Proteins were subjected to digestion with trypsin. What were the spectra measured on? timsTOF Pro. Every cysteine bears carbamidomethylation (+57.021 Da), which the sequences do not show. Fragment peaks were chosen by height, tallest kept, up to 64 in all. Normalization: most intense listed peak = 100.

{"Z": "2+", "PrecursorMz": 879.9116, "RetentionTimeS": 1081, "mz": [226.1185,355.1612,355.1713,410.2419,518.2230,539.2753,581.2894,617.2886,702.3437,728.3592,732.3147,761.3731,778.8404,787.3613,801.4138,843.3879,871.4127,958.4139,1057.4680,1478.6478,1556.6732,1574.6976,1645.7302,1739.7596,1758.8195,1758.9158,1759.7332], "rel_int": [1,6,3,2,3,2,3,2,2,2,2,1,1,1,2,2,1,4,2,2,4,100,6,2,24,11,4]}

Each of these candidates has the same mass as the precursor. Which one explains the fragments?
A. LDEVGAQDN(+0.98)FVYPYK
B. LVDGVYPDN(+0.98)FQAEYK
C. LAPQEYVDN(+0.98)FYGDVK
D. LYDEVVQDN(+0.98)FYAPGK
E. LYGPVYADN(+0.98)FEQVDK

C = LAPQEYVDN(+0.98)FYGDVK. b and y ions with a match: 1 for A, 1 for B, 11 for C, 1 for D and 1 for E.

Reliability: 0.99
Ions assigned: PQ internal 226.1185 | PQE internal 355.1612 | b4 410.2419 | PQEY internal 518.2230 | b5 539.2753 | y5 581.2894 | PQEYV internal 617.2886 | b6 702.3437 | y6 728.3592 | PQEYVD internal 732.3147 | y13-H2O++ 778.8404 | b7 801.4138 | y7 843.3879 | precursor-NH3++ 871.4127 | y8 958.4139 | y9 1057.4680 | y13-H2O 1556.6732 | y13 1574.6976 | y14 1645.7302 | precursor 1758.8195